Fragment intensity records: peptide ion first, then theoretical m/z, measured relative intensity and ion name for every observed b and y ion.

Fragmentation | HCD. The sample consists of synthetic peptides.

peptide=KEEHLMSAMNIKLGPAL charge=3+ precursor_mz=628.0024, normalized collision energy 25
132.102 | 49.3 y1
203.139 | 5.6 y2
258.145 | 2.1 b2
262.627 | 2.3 b4(2+)
300.192 | 18.9 y3
319.169 | 22.0 b5(2+)
357.213 | 13.6 y4
384.689 | 40.1 b6(2+)
387.187 | 2.6 b3
413.263 | 3.6 y8(2+)
428.205 | 36.8 b7(2+)
463.724 | 95.6 b8(2+)
470.297 | 16.2 y5
478.784 | 19.1 y9(2+)
514.302 | 3.5 y10(2+)
524.246 | 27.0 b4
529.244 | 74.7 b9(2+)
557.818 | 3.9 y11(2+)
586.265 | 79.7 b10(2+)
598.392 | 87.4 y6
623.338 | 6.7 y12(2+)
637.330 | 41.2 b5
642.807 | 40.7 b11(2+)
706.855 | 5.9 b12(2+)
711.476 | 54.8 y7
748.410 | 4.2 y14(2+)
763.397 | 19.4 b13(2+)
768.371 | 15.1 b6
791.908 | 18.7 b14(2+)
825.519 | 100.0 y8
840.434 | 3.8 b15(2+)
855.403 | 11.1 b7
875.953 | 65.5 b16(2+)
877.452 | 8.9 y16(2+)
926.440 | 43.5 b8
956.560 | 33.1 y9
1027.597 | 11.4 y10
1057.480 | 11.8 b9
1114.629 | 18.7 y11
1171.523 | 8.8 b10
1284.608 | 4.6 b11

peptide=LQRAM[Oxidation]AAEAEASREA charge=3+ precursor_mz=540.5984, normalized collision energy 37
199.629 | 1.2 b3(2+)
219.098 | 1.3 y2
231.619 | 0.6 y4(2+)
235.148 | 3.2 b4(2+)
242.150 | 4.9 b2
267.138 | 1.1 y5(2+)
308.665 | 34.1 b5(2+)
344.184 | 27.7 b6(2+)
375.199 | 8.3 y3
379.703 | 8.4 b7(2+)
398.251 | 7.0 b3
444.224 | 13.5 b8(2+)
462.231 | 44.2 y4
469.288 | 8.8 b4
479.742 | 1.8 b9(2+)
533.268 | 100.0 y5
616.324 | 20.2 b5
662.310 | 73.2 y6
687.361 | 29.6 b6
689.823 | 4.7 y13(2+)
733.348 | 78.1 y7
753.852 | 6.6 y14(2+)
758.398 | 21.0 b7
862.390 | 50.4 y8
887.440 | 20.1 b8
933.427 | 7.4 y9
958.477 | 6.8 b9
1004.464 | 2.8 y10
1087.520 | 1.2 b10

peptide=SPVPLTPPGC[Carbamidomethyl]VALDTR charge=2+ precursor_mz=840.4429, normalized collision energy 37
175.119 | 8.3 y1
185.092 | 36.4 b2
276.167 | 100.0 y2
284.160 | 16.9 b3
381.213 | 8.7 b4
391.194 | 2.2 y3
494.297 | 3.1 b5
494.748 | 14.5 y9(2+)
504.278 | 1.9 y4
543.274 | 50.2 y10(2+)
575.315 | 7.0 y5
593.798 | 1.4 y11(2+)
595.345 | 2.2 b6
674.383 | 4.7 y6
834.414 | 3.7 y7
891.435 | 14.0 y8
988.488 | 39.0 y9
1085.541 | 95.1 y10
1186.589 | 17.6 y11
1299.673 | 6.7 y12
1396.725 | 35.1 y13
1495.794 | 3.1 y14